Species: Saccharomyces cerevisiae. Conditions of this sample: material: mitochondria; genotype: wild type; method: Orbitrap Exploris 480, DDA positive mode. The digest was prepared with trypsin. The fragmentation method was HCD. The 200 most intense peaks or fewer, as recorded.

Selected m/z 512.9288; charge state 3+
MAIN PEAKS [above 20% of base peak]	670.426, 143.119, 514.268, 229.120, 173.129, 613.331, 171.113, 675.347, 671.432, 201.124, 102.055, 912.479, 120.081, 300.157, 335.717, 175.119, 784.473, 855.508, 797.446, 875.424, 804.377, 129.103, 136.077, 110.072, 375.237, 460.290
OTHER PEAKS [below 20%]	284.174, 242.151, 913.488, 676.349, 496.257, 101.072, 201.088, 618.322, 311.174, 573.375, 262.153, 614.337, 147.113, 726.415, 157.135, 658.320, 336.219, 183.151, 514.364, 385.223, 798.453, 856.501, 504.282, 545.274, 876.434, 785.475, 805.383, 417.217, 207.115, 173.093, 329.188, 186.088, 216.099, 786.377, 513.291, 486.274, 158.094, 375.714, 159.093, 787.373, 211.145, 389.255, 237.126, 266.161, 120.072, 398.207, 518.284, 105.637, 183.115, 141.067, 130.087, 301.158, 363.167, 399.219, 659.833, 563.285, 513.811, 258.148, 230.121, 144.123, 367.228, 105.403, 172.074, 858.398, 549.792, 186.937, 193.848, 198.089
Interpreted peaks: 175.119 y1 +R, 262.153 y2 +S, 375.237 y3 +L, 504.282 y4 +E, 618.322 y5 +N, 675.347 y6 +G, 804.377 y7 +E, 875.424 y8 +A, 201.124 b2 +TV, 329.188 b3 +Q, 563.285 b5 +SF, 158.094 y1-NH3, 486.274 y4-H2O, 658.320 y6-NH3, 786.377 y7-H2O, 858.398 y8-NH3, 659.833 y12-H2O^2, 183.115 b2-H2O, 311.174 b3-H2O, 398.207 b4-H2O, 545.274 b5-H2O, 173.129 a2, 300.157 int(VAE), 363.167 int(QSF), 101.072 Imm-Q, 102.055 Imm-E, 120.081 Imm-F, 301.158 int(VAE) 13C, 676.349 y6 13C, 787.373 y7-H2O 13C, 805.383 y7 13C, 876.434 y8 13C
Best match: TVQSFVAEGNELSR
Conf.: 99%
Lower-ranked matches: none
Chemical formula: C65H105N19O24
Calculated mass: 1535.7580 Da
Intensity explained: 34%
Bonds covered: 11 of 13
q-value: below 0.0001
Protein: ATP-dependent permease MDL2, mitochondrial (MDL2, P33311)
Protein positions: 319-332
Neutral mass: 1535.765 Da
Order not fixed by the main ion series: T1-V2, S4-F5